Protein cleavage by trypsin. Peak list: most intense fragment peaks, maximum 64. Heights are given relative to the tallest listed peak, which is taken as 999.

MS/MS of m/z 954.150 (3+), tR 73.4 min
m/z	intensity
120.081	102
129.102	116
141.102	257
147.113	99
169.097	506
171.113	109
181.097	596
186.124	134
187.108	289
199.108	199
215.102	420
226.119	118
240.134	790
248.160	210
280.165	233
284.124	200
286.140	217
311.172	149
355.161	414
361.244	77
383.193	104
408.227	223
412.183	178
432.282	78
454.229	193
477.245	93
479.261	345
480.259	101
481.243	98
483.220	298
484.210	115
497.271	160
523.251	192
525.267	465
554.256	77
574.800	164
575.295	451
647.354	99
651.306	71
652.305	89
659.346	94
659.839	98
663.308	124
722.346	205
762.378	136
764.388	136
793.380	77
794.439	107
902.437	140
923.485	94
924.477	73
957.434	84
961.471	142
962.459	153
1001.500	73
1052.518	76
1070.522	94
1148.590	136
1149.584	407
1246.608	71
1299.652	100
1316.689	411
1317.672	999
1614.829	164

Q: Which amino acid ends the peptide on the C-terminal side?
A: Lysine, K.

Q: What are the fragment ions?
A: y1 147.113, y2 248.160, y3 361.244, y4 432.282, y7 794.439, y8 923.485, y9 1052.518, y10 1149.584, y10(2+) 575.295, y12 1317.672, y12(2+) 659.346, y15 1614.829, b2 215.102, b3 286.140, b4 383.193, b5 454.229, b6 525.267, b9 764.388, b14 1246.608, y1-18 129.102, y12-18 1299.652, a2 187.108, a6 497.271, int APA 240.134, int PAD 284.124, int APAA 311.172, int APAD 355.161, int PAAPA 408.227, int PADQ 412.183, int PAAPAA 479.261, int PADQA 483.220, int PAAPAD 523.251, imm. F 120.081

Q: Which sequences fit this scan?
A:
1. DVAPAAPAAPADQAPTVPAPQ(+0.98)EFNTAITK: 95%